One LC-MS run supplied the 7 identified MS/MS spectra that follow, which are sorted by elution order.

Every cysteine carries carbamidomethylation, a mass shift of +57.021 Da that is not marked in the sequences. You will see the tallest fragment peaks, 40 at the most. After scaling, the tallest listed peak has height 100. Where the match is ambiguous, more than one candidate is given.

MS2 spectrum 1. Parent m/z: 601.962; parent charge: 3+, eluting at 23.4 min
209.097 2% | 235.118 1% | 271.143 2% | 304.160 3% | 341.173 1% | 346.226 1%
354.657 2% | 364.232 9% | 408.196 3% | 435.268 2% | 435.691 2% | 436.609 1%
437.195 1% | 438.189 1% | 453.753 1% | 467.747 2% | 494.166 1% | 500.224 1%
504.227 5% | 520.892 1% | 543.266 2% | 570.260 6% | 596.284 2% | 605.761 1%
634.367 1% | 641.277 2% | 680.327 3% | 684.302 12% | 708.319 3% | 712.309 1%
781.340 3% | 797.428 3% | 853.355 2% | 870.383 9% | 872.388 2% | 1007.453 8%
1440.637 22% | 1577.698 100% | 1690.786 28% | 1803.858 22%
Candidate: IIHAAQYHWNHEER
Match probability: 0.99
Not ruled out: nothing close
Modified residues: none
Molecular formula: C81H114N26O22
Theoretical neutral mass: 1802.8601 Da
Protein: Uncharacterized protein (CCNA_00425, A0A0H3C3P6)
Precursor neutral mass: 1802.864 Da
Annotation: y2 (304.160) | y4 (570.260) | y5 (684.302) | y6 (870.383) | y6^2 (435.691) | y7 (1007.453) | y7^2 (504.227) | y11 (1440.637) | y12 (1577.698) | y13 (1690.786) | b3 (364.232) | b4 (435.268) | b6 (634.367) | b7 (797.428) | b8^2 (467.747) | y6-NH3 (853.355) | y9-NH3^2 (641.277) | y11-NH3^2 (712.309) | b3-H2O (346.226) | p-NH3^3 (596.284) | p (1803.858) | int HAAQ (408.196) | int HWN (438.189) | int AQYH (500.224)

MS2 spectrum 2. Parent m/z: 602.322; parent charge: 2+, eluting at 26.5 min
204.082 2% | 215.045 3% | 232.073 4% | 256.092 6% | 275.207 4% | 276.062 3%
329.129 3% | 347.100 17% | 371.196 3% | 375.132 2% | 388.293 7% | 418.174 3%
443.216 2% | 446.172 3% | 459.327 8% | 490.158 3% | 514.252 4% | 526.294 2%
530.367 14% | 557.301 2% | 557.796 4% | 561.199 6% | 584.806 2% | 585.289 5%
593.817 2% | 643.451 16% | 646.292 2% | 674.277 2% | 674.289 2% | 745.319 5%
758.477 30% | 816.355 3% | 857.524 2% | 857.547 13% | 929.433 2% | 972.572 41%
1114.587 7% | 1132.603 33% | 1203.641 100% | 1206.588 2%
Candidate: ACDVDLAALKK
Match probability: 0.99
Not ruled out: nothing close
Modified residues: only the fixed ones
Molecular formula: C51H90N14O17S
Theoretical neutral mass: 1202.6329 Da
Protein: ATP-dependent clp protease ATP-binding subunit ClpA (clpA, A0A0H3C9D6)
Precursor neutral mass: 1202.629 Da
Annotation: y2 (275.207) | y3 (388.293) | y4 (459.327) | y5 (530.367) | y6 (643.451) | y7 (758.477) | y8 (857.547) | y9 (972.572) | y10 (1132.603) | b2 (232.073) | b3 (347.100) | b4 (446.172) | b5 (561.199) | b6 (674.277) | b7 (745.319) | b8 (816.355) | b9 (929.433) | y10-H2O (1114.587) | y10-H2O^2 (557.796) | a2 (204.082) | a4 (418.174) | p-NH3^2 (593.817) | p (1203.641) | int CDV (375.132) | int DVDL (443.216) | int CDVD (490.158)

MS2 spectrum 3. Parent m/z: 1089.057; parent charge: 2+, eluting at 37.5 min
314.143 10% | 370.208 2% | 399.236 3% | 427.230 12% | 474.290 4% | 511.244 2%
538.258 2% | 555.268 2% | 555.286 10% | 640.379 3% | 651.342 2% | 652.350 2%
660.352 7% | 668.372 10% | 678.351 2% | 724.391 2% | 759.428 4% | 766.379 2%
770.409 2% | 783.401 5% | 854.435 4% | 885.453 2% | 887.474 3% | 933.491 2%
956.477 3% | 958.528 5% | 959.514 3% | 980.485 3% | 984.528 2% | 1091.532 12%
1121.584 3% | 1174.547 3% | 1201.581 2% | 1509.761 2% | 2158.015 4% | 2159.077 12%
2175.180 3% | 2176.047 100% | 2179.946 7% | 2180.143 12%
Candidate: NAQIQIDATTYAQVGEVEVK
Match probability: 0.99
Not ruled out: nothing close
Modified residues: none
Molecular formula: C94H153N25O34
Theoretical neutral mass: 2176.1012 Da
Protein: TonB-dependent receptor (CCNA_00028, A0A0H3C5S7)
Precursor neutral mass: 2176.099 Da
Annotation: y4 (474.290) | y6 (660.352) | y7 (759.428) | y8 (887.474) | y9 (958.528) | y10 (1121.584) | y14 (1509.761) | b3 (314.143) | b4 (427.230) | b5 (555.286) | b6 (668.372) | b7 (783.401) | b8 (854.435) | b5-NH3 (538.258) | b6-NH3 (651.342) | b7-NH3 (766.379) | b11-H2O (1201.581) | a4 (399.236) | a6 (640.379) | int QIQ (370.208)

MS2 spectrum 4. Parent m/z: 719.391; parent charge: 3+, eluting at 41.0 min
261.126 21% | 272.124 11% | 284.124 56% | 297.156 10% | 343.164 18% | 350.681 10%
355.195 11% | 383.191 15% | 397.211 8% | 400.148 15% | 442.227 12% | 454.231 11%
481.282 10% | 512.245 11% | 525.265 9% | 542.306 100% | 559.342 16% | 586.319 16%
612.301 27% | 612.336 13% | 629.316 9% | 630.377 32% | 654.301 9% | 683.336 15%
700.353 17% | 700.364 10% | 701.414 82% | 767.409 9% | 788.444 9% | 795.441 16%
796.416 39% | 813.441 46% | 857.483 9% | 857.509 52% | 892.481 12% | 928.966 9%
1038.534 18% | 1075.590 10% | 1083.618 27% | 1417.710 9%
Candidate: ALVTNSNLPYPEGVAAAEVLK
Match probability: 0.90
Not ruled out: nothing close
Modified residues: none
Molecular formula: C97H158N24O31
Theoretical neutral mass: 2155.1525 Da
Protein: Oligopeptide transporter (CCNA_02729, A0A0H3CBB6)
Precursor neutral mass: 2155.151 Da
Annotation: y5 (559.342) | y6 (630.377) | y7 (701.414) | y9 (857.509) | y11 (1083.618) | y11^2 (542.306) | b6 (586.319) | b7 (700.364) | b8 (813.441) | b5-H2O (481.282) | b7-NH3 (683.336) | b8-H2O (795.441) | b8-NH3 (796.416) | b9-H2O (892.481) | int AAE (272.124) | int PEG (284.124) | int PEGV (383.191) | int PEGVA (454.231) | int PEGVAA (525.265)

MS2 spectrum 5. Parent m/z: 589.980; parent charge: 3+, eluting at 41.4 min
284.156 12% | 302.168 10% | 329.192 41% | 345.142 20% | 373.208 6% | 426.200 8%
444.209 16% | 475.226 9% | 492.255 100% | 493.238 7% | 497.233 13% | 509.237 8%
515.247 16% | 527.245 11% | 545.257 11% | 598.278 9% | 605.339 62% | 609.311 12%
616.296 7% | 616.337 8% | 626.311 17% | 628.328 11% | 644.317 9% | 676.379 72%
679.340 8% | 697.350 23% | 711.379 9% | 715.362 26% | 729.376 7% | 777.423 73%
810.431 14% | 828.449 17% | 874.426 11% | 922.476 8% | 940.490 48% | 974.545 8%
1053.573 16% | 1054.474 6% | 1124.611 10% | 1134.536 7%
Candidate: TVTAGDVALYTALYGPR
Match probability: 0.99
Not ruled out: nothing close
Modified residues: none
Molecular formula: C80H126N20O25
Theoretical neutral mass: 1766.9203 Da
Protein: Dehydrogenase with MaoC-like domain/dehydrogenase with MaoC-like domain (CCNA_03771, A0A0H3CE00)
Precursor neutral mass: 1766.918 Da
Annotation: y3 (329.192) | y4 (492.255) | y5 (605.339) | y6 (676.379) | y7 (777.423) | y8 (940.490) | y9 (1053.573) | y10 (1124.611) | b3 (302.168) | b4 (373.208) | b6 (545.257) | b7 (644.317) | b8 (715.362) | b9 (828.449) | y4-NH3 (475.226) | y8-H2O (922.476) | b3-H2O (284.156) | b6-H2O (527.245) | b7-H2O (626.311) | b8-H2O (697.350) | b9-H2O (810.431) | int TAGD (345.142)

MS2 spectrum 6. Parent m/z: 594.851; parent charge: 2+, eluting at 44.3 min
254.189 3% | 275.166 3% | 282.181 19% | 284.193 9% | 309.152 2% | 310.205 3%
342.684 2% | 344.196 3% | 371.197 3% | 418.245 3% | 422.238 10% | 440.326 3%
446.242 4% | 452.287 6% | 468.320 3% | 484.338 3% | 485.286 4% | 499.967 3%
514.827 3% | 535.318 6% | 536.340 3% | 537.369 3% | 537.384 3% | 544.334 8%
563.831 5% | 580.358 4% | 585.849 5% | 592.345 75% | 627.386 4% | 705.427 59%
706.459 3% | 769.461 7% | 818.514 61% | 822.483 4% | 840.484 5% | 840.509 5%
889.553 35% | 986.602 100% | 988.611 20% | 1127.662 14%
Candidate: TTPAILGLFGAK
Match probability: 0.99
Not ruled out: nothing close
Modified residues: none
Molecular formula: C56H93N13O15
Theoretical neutral mass: 1187.6914 Da
Protein: Probable coniferyl aldehyde dehydrogenase (calB, Q9A777)
Precursor neutral mass: 1187.687 Da
Annotation: y3 (275.166) | y4 (422.238) | y5 (535.318) | y6 (592.345) | y7 (705.427) | y8 (818.514) | y9 (889.553) | y10 (986.602) | y11^2 (544.334) | b4 (371.197) | y10-NH3^2 (485.286) | p-H2O^2 (585.849) | int PAI (282.181) | int PAILG (452.287)

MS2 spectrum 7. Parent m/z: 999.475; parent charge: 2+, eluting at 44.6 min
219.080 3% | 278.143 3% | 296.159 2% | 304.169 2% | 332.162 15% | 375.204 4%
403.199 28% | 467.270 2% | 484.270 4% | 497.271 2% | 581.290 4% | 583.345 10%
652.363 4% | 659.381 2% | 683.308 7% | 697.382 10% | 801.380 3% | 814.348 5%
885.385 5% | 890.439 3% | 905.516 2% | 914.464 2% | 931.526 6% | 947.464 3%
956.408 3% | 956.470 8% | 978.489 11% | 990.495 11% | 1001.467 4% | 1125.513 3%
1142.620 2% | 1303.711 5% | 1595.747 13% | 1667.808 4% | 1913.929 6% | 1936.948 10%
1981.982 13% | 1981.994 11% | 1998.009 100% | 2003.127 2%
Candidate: AM(ox)LAPTEALQAAMFEEMK
Match probability: 0.99
Not ruled out: nothing close
Modified residues: oxidation on M2
Molecular formula: C86H140N20O28S3
Theoretical neutral mass: 1996.9308 Da
Protein: Protease II PtrB (ptrB, A0A0H3C724)
Precursor neutral mass: 1996.935 Da
Annotation: y5 (683.308) | y6 (814.348) | y7 (885.385) | y14 (1595.747) | y16^2 (890.439) | b2 (219.080) | b3 (332.162) | b4 (403.199) | b8 (801.380) | b9 (914.464) | a3 (304.169) | a4 (375.204)

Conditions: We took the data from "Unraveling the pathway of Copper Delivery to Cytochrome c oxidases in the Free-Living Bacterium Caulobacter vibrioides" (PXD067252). The sample comes from Caulobacter vibrioides NA1000. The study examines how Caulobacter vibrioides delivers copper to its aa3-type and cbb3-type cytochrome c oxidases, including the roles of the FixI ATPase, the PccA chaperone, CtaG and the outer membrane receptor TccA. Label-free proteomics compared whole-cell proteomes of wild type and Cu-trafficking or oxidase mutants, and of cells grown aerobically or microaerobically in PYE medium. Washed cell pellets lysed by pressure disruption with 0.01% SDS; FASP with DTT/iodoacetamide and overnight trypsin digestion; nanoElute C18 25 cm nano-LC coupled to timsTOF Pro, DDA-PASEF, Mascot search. Recorded for this sample: strain: NA1000; material: whole cells. The digesting enzyme was trypsin. The measurements were made on timsTOF Pro.